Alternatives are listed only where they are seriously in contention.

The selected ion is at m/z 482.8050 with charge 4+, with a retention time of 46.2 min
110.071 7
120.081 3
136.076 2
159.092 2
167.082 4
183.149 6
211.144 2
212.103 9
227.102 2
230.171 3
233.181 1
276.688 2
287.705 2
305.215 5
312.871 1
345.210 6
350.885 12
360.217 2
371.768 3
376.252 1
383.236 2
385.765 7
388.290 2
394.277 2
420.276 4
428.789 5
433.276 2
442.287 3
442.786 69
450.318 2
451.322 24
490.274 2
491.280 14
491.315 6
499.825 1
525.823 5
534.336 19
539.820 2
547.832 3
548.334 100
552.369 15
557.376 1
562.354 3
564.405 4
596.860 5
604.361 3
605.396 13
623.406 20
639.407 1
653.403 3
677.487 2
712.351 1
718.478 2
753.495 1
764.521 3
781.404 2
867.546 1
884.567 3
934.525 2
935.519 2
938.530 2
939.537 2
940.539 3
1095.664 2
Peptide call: [+304.2071]-LRPVNPNPLATK[+304.2071]
Certainty: near certain
Competing matches: -
Modified residues: a TMTpro tag on the N-terminus and a TMTpro tag on K12
Elemental formula: C75[13C]14H152N20[15N]4O22
Monoisotopic mass: 1927.1864 Da
Error: +2.3 ppm
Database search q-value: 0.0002
Protein's organism: Homo sapiens
Residues whose order the peaks leave open: L1-R2, P3-V4
Identified fragments: 183.149 -> internal PL-CO | 211.144 -> internal PL | 212.103 -> internal NP | 276.688 -> y2++ | 287.705 -> b2++ | 305.215 -> whole tag | 385.765 -> b4++ | 442.786 -> b5++ | 451.322 -> y1+ | 491.315 -> b6++ | 539.820 -> b7-NH3++ | 548.334 -> b7++ | 552.369 -> y2+ | 557.376 -> b2-NH3+ | 596.860 -> b8++ | 605.396 -> y3-H2O+ | 623.406 -> y3+ | 653.403 -> b9++ | 718.478 -> y4-H2O+ | 753.495 -> b4-NH3+ | 867.546 -> b5-NH3+ | 884.567 -> b5+ | 1095.664 -> b7+

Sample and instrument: Biological source: Homo sapiens. Sample conditions: material: cells. The protease used was trypsin. Fragmentation | HCD.